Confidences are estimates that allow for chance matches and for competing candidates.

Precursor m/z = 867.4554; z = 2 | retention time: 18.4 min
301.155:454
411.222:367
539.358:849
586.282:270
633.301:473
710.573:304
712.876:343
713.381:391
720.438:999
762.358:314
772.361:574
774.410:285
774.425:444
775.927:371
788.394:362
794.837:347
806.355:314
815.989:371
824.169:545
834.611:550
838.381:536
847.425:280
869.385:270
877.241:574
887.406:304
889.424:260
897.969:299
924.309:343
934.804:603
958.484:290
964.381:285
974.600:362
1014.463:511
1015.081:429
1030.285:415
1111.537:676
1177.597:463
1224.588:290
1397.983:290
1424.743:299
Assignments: {"y3": 411.222, "y6": 720.438, "y10": 1177.597, "y13++": 774.425, "b9": 1014.463, "b10": 1111.537, "b11": 1224.588, "b13": 1424.743, "b13++": 712.876, "b8-NH3": 869.385, "int PIVTK": 539.358, "b13++ iso1": 713.381}
Top candidate: GELEKEEAQPIVTKY
Confidence: 98%
Modified residues: none | Formula: C77H124N18O27 | Theoretical neutral mass: 1732.8883 Da | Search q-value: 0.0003 | Neutral mass: 1732.896 Da | Residues whose order the peaks leave open: G1-E2, L3-K5, E6-Q9, K14-Y15

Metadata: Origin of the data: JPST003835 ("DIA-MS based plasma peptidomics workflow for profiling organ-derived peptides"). The sample is from Mus musculus. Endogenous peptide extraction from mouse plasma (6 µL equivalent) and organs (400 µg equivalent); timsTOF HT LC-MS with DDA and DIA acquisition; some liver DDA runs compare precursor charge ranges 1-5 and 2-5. The sample: material: muscle; extract: endogenous peptide extract. No digest: the peptides were measured without adding a protease. Instrument of acquisition: timsTOF HT.